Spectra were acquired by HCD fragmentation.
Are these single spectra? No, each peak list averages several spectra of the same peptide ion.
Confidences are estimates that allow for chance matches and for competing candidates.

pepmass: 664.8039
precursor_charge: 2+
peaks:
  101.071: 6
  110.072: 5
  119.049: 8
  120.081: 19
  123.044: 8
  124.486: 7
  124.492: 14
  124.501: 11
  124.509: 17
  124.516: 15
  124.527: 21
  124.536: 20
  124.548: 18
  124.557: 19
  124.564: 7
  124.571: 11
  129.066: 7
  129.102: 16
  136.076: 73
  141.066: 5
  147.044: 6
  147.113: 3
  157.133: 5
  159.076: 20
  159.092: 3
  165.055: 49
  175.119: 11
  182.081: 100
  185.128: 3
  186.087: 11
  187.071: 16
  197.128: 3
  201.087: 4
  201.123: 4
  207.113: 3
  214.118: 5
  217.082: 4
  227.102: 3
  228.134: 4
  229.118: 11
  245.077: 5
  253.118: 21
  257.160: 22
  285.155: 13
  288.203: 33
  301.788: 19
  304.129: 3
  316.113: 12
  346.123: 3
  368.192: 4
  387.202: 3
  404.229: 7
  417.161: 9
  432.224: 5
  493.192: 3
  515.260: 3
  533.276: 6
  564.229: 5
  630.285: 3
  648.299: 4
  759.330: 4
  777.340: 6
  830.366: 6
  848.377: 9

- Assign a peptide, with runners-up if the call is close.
  AGGVFTDEAIDAY
Estimated confidence: 99%

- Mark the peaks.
  a2+	101.071
imm(F)	120.081
b2+	129.066
imm(Y)	136.076
y1+	182.081
b3+	186.087
int(GGV)	214.118
y2+	253.118
a4+	257.160
b4+	285.155
int(DEA)	316.113
int(TDE)	346.123
a5+	404.229
int(TDEA)	417.161
b5+	432.224
int(FTDE)	493.192
b6-H2O+	515.260
b6+	533.276
b7-H2O+	630.285
b7+	648.299
b8-H2O+	759.330
b8+	777.340
b9-H2O+	830.366
b9+	848.377

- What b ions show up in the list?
  b2, b3, b4, b5, b6, b7, b8 and b9.